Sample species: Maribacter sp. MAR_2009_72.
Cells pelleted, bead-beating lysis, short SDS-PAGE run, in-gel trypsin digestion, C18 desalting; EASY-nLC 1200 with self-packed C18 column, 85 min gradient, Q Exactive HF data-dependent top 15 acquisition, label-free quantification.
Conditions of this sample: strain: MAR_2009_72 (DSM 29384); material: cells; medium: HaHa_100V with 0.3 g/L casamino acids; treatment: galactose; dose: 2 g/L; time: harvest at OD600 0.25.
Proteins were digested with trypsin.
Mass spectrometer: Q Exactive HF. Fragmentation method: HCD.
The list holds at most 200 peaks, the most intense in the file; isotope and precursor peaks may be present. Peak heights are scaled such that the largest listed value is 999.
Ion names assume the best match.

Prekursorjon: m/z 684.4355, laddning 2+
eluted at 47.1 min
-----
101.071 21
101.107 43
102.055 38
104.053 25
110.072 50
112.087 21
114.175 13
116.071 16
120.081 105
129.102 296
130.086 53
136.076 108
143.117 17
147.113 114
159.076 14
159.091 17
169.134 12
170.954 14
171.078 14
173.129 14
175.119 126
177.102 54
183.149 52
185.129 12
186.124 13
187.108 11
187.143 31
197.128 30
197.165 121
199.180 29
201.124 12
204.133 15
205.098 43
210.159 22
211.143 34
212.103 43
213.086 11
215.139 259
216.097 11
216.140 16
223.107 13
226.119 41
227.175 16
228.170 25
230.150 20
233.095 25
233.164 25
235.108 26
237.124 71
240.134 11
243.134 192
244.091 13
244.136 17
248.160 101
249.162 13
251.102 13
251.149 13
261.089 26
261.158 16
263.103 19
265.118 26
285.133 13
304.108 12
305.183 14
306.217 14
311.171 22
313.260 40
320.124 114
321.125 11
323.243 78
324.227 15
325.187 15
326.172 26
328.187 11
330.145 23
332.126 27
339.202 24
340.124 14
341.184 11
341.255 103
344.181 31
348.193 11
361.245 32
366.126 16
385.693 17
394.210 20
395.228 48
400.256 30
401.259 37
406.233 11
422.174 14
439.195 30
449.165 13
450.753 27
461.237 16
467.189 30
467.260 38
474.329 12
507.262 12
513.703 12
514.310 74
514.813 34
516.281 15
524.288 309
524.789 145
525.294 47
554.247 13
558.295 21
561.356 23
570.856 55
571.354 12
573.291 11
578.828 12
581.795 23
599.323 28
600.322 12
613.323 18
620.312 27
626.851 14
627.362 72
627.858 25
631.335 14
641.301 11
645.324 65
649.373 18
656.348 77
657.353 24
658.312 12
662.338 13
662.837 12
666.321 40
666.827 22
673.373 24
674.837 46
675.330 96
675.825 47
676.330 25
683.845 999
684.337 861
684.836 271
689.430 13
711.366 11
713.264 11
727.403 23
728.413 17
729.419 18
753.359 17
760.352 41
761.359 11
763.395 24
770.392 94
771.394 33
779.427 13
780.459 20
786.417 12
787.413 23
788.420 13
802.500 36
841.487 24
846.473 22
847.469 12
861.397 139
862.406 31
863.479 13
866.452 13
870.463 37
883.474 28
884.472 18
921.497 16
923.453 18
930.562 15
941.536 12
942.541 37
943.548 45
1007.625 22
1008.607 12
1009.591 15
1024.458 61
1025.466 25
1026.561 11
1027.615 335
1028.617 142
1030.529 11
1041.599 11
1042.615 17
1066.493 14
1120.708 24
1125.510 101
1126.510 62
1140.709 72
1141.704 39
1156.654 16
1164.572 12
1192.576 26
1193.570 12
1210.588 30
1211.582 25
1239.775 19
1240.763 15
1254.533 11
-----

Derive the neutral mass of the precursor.
1366.856 Da [(m/z − 1.00728) × 2].

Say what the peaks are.
147.113 [y1+ +K]; 248.160 [y2+ +T]; 361.245 [y3+ +L]; 474.329 [y4+ +I]; 561.356 [y5+ +S]; 802.500 [y7+ +LQ]; 930.562 [y8+ +Q]; 1027.615 [y9+ +P]; 514.310 [y9++]; 1140.709 [y10+ +L]; 570.856 [y10++]; 1239.775 [y11+ +V]; 228.170 [b2+ +KV]; 341.255 [b3+ +L]; 1007.625 [b9+]; 1120.708 [b10+ +L]; 129.102 [y1-H2O+]; 130.086 [y1-NH3+]; 230.150 [y2-H2O+]; 210.159 [b2-H2O+]; 211.143 [b2-NH3+]; 323.243 [b3-H2O+]; 324.227 [b3-NH3+]; 101.107 [a1+]; 313.260 [a3+]; 339.202 [int LPQ]; 467.260 [int PQLQ]; 101.071 [imm(Q)]; 249.162 [y2+ iso1]; 514.813 [y9++ iso1]; 571.354 [y10++ iso1]; 1028.617 [y9+ iso1]; 1141.704 [y10+ iso1]

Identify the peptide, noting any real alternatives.
KVLPQLQSILTK
Confidence: very high
Probable co-eluting peptide: LETYTDSYFTK (2+), giving 243.134 [b2+]; 344.181 [b3+]; 395.228 [y3+]; 558.295 [y4+]; 645.324 [y5+]; 760.352 [y6+]; 861.397 [y7+]; 1024.458 [y8+]; 1125.510 [y9+]